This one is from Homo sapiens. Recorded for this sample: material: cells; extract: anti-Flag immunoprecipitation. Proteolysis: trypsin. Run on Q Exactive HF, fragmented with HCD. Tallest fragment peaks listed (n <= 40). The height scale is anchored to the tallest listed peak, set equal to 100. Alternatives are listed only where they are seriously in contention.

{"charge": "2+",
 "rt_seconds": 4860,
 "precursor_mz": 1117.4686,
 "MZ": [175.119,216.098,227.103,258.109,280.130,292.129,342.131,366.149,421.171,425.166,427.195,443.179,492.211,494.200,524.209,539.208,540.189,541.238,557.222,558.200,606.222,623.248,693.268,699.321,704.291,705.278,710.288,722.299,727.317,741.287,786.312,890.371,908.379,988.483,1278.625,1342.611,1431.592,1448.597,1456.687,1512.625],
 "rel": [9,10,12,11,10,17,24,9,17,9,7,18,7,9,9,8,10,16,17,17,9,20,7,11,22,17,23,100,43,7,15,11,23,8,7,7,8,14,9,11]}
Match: MAYQEYPNSQNWPEDTNF, probability 90%
Molecular formula: C99H132N24O34S; Monoisotopic mass: 2232.9058 Da; Precursor error: +7.5 ppm; Share of listed intensity explained: 77%; Cleavages seen: 7 of 17; Protein match: Microtubule-associated protein 4 (MAP4, P27816); Protein positions: 108-125; Observed mass: 2232.923 Da; Residues whose order the peaks leave open: M1-Y3, P7-N11, P13-T16, N17-F18
Fragment assignments: [(216.10, "int SQ"), (227.10, "int PE"), (258.11, "int QE"), (280.13, "y2"), (292.13, "int YQ"), (342.13, "int PED"), (366.15, "b3"), (421.17, "int YQE"), (427.20, "int PNSQ"), (443.18, "int PEDT"), (492.21, "int AYQE"), (494.20, "b4"), (541.24, "int PNSQN"), (557.22, "int PEDTN"), (606.22, "b5-NH3"), (623.25, "b5"), (704.29, "y6-H2O"), (705.28, "y6-NH3"), (722.30, "y6"), (727.32, "int PNSQNW"), (786.31, "b6"), (890.37, "y7-H2O"), (908.38, "y7"), (1431.59, "y12-NH3"), (1448.60, "y12"), (1512.63, "b12")]